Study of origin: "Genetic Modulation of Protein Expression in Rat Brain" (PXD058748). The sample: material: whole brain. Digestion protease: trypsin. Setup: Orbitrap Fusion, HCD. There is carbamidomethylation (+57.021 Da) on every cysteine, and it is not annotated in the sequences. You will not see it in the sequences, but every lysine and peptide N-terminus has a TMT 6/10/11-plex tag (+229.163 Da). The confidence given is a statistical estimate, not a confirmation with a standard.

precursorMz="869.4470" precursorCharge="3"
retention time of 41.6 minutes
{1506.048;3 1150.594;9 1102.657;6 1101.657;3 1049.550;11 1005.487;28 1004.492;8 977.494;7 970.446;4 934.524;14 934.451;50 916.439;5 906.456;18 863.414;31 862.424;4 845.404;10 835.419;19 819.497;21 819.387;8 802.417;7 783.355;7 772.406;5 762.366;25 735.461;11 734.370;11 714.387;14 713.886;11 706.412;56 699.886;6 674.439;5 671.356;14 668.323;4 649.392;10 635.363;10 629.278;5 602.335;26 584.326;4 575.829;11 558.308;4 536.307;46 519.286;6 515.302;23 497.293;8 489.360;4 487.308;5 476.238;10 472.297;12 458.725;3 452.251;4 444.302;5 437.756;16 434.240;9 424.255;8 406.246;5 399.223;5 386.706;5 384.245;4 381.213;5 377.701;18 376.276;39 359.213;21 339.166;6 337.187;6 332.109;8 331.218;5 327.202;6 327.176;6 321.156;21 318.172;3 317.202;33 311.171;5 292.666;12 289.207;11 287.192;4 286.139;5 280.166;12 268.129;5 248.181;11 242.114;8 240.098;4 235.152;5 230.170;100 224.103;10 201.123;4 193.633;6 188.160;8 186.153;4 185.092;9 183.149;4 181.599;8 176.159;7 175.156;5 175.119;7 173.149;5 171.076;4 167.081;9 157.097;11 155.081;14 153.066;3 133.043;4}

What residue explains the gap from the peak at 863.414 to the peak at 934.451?
The gap equals 71.037 and corresponds to alanine (A), which has a residue mass of 71.037.

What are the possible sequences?
SPTSCTAAPGPSLTDDIGLCK - secure, 99%

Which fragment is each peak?
y(1) = 376.276 | y(2) = 536.307 | y(3) = 649.392 | y(4) = 706.412 | y(5) = 819.497 | y(6) = 934.524 | y(7) = 1049.550 | y(8) = 1150.594 | b(1) = 317.202 | b(3) = 515.302 | b(4) = 602.335 | b(5) = 762.366 | b(6) = 863.414 | b(7) = 934.451 | b(8) = 1005.487 | y(2)-NH3 = 519.286 | b(3)-H2O = 497.293 | b(4)-H2O = 584.326 | b(6)-H2O = 845.404 | b(7)-H2O = 916.439 | a(1) = 289.207 | a(3) = 487.308 | a(5) = 734.370 | a(6) = 835.419 | a(7) = 906.456 | a(8) = 977.494 | internal PG = 155.081 | internal PS-CO = 157.097 | internal PS-H2O = 167.081 | internal PS = 185.092 | internal SL = 201.123 | internal GPS-H2O = 224.103 | internal GPS = 242.114 | internal PTS-H2O = 268.129 | internal PTS = 286.139 | internal TDD = 332.109 | internal PGPS = 339.166 | internal PSLT = 399.223 | internal PGPSL = 452.251 | internal PSLTDD = 629.278 | imm C(cam) = 133.043 | cleaved tag = 230.170

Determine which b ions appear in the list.
b1, b3, b4, b5, b6, b7 and b8.

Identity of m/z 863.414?
m/z 863.414 represents b(6), namely the first 6 residues (SPTSCT), charge 1+.